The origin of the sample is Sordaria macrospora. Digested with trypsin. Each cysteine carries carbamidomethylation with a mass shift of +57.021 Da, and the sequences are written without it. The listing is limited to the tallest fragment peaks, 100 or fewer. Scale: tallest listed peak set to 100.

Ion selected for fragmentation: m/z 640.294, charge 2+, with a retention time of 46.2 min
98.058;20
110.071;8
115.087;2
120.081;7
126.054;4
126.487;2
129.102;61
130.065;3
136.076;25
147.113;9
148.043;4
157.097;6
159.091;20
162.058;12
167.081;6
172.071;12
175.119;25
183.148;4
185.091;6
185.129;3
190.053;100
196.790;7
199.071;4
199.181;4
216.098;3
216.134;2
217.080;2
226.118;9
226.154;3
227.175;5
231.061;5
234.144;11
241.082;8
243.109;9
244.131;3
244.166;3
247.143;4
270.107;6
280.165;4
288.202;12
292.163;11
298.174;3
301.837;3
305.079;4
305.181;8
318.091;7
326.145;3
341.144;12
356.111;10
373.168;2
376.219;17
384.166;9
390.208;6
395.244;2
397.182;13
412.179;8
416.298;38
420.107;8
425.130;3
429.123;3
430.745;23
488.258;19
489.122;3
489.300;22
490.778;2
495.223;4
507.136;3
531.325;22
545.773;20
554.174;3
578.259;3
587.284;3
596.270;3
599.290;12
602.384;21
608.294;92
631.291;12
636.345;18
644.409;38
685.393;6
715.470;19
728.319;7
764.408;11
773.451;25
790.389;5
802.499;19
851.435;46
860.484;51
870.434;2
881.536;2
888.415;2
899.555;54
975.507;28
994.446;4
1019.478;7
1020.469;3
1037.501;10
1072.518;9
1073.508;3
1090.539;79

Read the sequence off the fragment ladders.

With a charge of 2+, the precursor at m/z 640.294 amounts to 1278.573 Da as a neutral molecule.

Here is the y series, read from the C-terminus and starting from water plus a proton (19.018):
y1 175.119: +156.101 = R
y2 288.202: +113.083 = L/I
y3 416.298: +128.096 = K
y4 531.325: +115.027 = D
y5 644.409: +113.084 = L/I
y6 773.451: +129.042 = E
y7 860.484: +87.033 = S
y8 975.507: +115.023 = D
y9 1090.539: +115.032 = D
The whole peptide (MH+) lies 189.04 above the last y ion, matching M(+15.99) with the terminal +42.01

b-ion ladder, read starting at the N-terminus, from a single proton (1.007):
b1 190.053: +189.046 = M(+15.99) with the terminal +42.01
b2 305.079: +115.026 = D
b3 420.107: +115.028 = D
b4 507.136: +87.029 = S

This spectrum was matched to (ac)-M(ox)DDSELDKIR, which has a computed mass of 1278.576 Da. Caveat: nothing in these steps tells L from I.

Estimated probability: 99%
Identified fragments:
| m/z | ion |
|---|---|
| 162.058 | a1 |
| 175.119 | y1 |
| 190.053 | b1 |
| 199.071 | internal SE-H2O |
| 216.134 | internal DK-CO |
| 217.080 | internal SE |
| 231.061 | internal DD |
| 241.082 | b2-CH4SO |
| 244.131 | internal DK |
| 288.202 | y2 |
| 305.079 | b2 |
| 318.091 | internal DDS |
| 356.111 | b3-CH4SO |
| 416.298 | y3 |
| 420.107 | b3 |
| 430.745 | y7²⁺ |
| 488.258 | y8²⁺ |
| 507.136 | b4 |
| 531.325 | y4 |
| 545.773 | y9²⁺ |
| 608.294 | p-CH4SO²⁺ |
| 631.291 | p-H2O²⁺ |
| 644.409 | y5 |
| 773.451 | y6 |
| 860.484 | y7 |
| 975.507 | y8 |
| 1072.518 | y9-H2O |
| 1073.508 | y9-NH3 |
| 1090.539 | y9 |
Apparently also in the isolation window: YKPQDATTNPSLILAASK [z=3] - y1 147.113, y2 234.144, b2 292.163, y3 305.181, y4 376.219, y5 489.300, y6 602.384, y7 715.470, y8 802.499, y9 899.555, b9 1019.478